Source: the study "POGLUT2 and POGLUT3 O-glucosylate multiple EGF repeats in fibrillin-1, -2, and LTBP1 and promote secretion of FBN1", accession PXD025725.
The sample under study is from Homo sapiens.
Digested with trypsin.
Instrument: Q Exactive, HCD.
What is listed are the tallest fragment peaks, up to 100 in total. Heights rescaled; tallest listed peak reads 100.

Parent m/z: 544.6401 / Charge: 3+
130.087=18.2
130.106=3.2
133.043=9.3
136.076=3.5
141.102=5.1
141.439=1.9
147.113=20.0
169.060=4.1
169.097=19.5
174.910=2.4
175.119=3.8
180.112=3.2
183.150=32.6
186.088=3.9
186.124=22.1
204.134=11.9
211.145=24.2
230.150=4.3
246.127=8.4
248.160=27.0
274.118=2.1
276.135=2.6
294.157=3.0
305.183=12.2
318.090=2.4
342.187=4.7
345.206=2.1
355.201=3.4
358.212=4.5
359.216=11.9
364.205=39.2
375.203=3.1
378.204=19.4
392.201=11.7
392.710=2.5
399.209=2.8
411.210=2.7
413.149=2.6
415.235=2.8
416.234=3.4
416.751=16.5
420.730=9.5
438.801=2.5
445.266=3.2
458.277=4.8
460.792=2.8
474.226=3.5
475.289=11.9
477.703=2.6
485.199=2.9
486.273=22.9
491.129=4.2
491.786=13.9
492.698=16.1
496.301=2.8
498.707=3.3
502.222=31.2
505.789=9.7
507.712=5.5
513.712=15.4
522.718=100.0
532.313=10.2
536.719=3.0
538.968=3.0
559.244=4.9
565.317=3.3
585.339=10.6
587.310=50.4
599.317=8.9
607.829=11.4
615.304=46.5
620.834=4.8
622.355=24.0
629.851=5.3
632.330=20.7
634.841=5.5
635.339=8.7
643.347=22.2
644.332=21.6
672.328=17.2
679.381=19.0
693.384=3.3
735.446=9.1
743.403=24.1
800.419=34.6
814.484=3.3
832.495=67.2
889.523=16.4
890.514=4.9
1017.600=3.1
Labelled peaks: 147.113 = y1, 248.160 = y2, 475.289 = y5, 622.355 = y6, 735.446 = y7, 832.495 = y8, 416.751 = y8++, 1017.600 = y9, 342.187 = b3, 502.222 = b4, 615.304 = b5, 800.419 = b6, 505.789 = b8++, 607.829 = b10++, 643.347 = b11++, 743.403 = b13++, 130.087 = y1-NH3, 230.150 = y2-H2O, 359.216 = y7-H2O++, 814.484 = y8-H2O, 485.199 = b4-NH3, 392.201 = b6-NH3++, 599.317 = b10-NH3++, 634.841 = b11-NH3++, 474.226 = a4, 587.310 = a5, 538.968 = precursor-NH3+++, 276.135 = internal FGA, 358.212 = internal PLF, 375.203 = internal FGAV, 415.235 = internal PLFG, 486.273 = internal PLFGA, 585.339 = internal PLFGAV, 133.043 = imm(C(cam))
First choice: RGQC(cam)IK(cam)PLFGAVTK
Estimated probability: 0.80
Alternatives: (cam)-RGQC(cam)IKPLFGAVTK - 0.05
Same sequence; the site is what is uncertain.
Species: Homo sapiens
Neutral mass: 1630.898 Da